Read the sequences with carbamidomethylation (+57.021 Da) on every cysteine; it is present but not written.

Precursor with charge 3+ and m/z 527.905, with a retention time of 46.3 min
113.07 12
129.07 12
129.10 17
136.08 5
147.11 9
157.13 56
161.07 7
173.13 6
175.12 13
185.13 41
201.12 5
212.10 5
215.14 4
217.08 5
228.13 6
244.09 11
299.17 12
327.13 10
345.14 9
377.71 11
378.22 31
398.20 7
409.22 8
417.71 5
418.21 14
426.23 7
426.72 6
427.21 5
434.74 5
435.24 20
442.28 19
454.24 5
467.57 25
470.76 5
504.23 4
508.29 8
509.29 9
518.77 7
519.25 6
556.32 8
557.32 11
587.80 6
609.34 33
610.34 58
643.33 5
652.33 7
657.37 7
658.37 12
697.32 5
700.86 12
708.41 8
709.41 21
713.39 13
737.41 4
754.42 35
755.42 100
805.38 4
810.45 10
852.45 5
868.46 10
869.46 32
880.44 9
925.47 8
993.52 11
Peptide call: GMGSLEAMENGSKDR
Confidence: good
Modified residues: none
Elemental formula: C61H104N20O25S2
Calculated monoisotopic mass: 1580.6923 Da
Intensity explained: 4%
Measured neutral mass: 1580.693 Da
Peak labels:
113.07 12 unknown
129.07 12 unknown
129.10 17 unknown
136.08 5 unknown
147.11 9 unknown
157.13 56 unknown
161.07 7 a2
173.13 6 unknown
175.12 13 y1
185.13 41 unknown
201.12 5 unknown
212.10 5 unknown
215.14 4 unknown
217.08 5 unknown
228.13 6 unknown
244.09 11 unknown
299.17 12 unknown
327.13 10 unknown
345.14 9 unknown
377.71 11 unknown
378.22 31 unknown
398.20 7 unknown
409.22 8 unknown
417.71 5 unknown
418.21 14 unknown
426.23 7 unknown
426.72 6 unknown
427.21 5 unknown
434.74 5 unknown
435.24 20 unknown
442.28 19 unknown
454.24 5 unknown
467.57 25 unknown
470.76 5 unknown
504.23 4 y9 2+
508.29 8 unknown
509.29 9 unknown
518.77 7 unknown
519.25 6 unknown
556.32 8 unknown
557.32 11 unknown
587.80 6 unknown
609.34 33 unknown
610.34 58 unknown
643.33 5 unknown
652.33 7 unknown
657.37 7 unknown
658.37 12 unknown
697.32 5 y13 2+
700.86 12 unknown
708.41 8 unknown
709.41 21 unknown
713.39 13 unknown
737.41 4 unknown
754.42 35 unknown
755.42 100 unknown
805.38 4 y7
810.45 10 unknown
852.45 5 unknown
868.46 10 unknown
869.46 32 unknown
880.44 9 unknown
925.47 8 unknown
993.52 11 unknown
Probable co-eluting peptide: ALNPTNPVAR, charge 2, m/z 526.80; its peaks: 185.13 is b2, 299.17 is b3, 442.28 is y4, 556.32 is y5, 657.37 is y6, 754.42 is y7, 868.46 is y8

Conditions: The protease used was trypsin. The measurements used Orbitrap Exploris 480 as the mass spectrometer and HCD for fragmentation.